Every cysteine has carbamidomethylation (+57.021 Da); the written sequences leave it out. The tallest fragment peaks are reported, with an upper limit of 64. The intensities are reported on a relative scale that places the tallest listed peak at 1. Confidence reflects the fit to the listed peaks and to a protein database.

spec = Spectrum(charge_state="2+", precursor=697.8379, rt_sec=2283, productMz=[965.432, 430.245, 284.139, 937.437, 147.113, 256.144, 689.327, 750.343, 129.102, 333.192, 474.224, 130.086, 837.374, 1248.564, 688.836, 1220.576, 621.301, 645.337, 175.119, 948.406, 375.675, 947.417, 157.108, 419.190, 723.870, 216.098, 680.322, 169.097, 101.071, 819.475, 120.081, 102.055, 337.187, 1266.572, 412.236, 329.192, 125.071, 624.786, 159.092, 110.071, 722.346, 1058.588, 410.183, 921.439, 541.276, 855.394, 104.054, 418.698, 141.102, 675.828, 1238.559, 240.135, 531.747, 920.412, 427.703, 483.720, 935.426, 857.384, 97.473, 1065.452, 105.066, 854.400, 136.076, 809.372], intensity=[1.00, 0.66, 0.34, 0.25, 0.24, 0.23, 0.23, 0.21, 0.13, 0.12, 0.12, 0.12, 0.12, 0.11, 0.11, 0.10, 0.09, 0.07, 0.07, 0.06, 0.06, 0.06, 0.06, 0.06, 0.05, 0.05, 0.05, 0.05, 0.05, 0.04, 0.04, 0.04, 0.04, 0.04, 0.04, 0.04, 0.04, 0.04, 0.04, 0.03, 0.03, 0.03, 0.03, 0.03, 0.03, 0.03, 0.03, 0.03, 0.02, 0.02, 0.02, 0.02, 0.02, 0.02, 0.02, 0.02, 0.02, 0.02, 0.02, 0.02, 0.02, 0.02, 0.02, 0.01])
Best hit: RTSEFESQPWK
How sure: 0.99
Modified residues: none
Formula: C62H91N17O20
Calculated mass: 1393.6626 Da
Precursor mass error: -1.0 ppm
Backbone bonds with an ion: 8 of 10
Neutral mass: 1393.661 Da
Order taken from the database: T2-E4
Annotated peaks:
965.432  b_8
430.245  y_3
284.139  int PW
937.437  a_8
147.113  y_1
256.144  int PW-CO
689.327  parent-NH3++
750.343  b_6
129.102  y_1-H2O
333.192  y_2
130.086  y_1-NH3
837.374  b_7
1248.564  b_10
688.836  parent-H2O++
1220.576  a_10
621.301  b_5
645.337  y_5
948.406  b_8-NH3
375.675  b_6++
947.417  b_8-H2O
419.190  b_7++
216.098  int SQ
101.071  imm Q
120.081  imm F
102.055  imm E
412.236  y_3-H2O
624.786  b_10++
159.092  imm W
722.346  a_6
410.183  b_7-H2O++
921.439  y_7
541.276  y_4-NH3
1238.559  y_10
531.747  b_9++

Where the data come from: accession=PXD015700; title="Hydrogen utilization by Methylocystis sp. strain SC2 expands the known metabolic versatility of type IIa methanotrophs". The specimen is from Methylocystis hydrogenophila. Sample details: strain: SC2; material: cells. The protein sample was treated with trypsin for digestion. The measurements were made on Q Exactive.